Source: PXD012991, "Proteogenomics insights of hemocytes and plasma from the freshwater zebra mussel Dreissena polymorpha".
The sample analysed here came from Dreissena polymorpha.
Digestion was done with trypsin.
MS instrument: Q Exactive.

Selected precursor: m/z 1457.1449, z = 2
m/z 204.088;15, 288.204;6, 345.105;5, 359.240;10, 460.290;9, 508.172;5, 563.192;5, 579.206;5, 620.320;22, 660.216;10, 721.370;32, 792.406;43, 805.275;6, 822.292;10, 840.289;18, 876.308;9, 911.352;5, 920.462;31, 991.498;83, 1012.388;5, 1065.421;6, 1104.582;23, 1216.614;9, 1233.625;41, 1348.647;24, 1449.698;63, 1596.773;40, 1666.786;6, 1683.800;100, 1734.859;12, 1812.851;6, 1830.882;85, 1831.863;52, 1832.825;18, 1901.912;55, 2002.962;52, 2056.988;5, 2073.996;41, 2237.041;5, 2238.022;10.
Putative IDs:
* SSSADDNYATAFSFTDEIAQATC[Carbamidomethyl]TAIR - 0.99
Elemental formula: C122H185N33O48S; Precursor mass error: -0.6 ppm; Explained intensity: 87%; Measured neutral mass: 2912.275 Da
Matched peaks: y2 at 288.204, y3 at 359.240, y4 at 460.290, y5 at 620.320, y6 at 721.370, y7 at 792.406, y8 at 920.462, y9 at 991.498, y10 at 1104.582, y11 at 1233.625, y12 at 1348.647, y13 at 1449.698, y14 at 1596.773, y15 at 1683.800, y16 at 1830.882, y17 at 1901.912, y18 at 2002.962, y19 at 2073.996, y20 at 2237.041, b6 at 563.192, b8 at 840.289, b9 at 911.352, b10 at 1012.388, y11-NH3 at 1216.614, y15-NH3 at 1666.786, y16-H2O at 1812.851, y19-NH3 at 2056.988, b7-NH3 at 660.216, b8-H2O at 822.292, b11-H2O at 1065.421, int DDN at 345.105, int DDNY at 508.172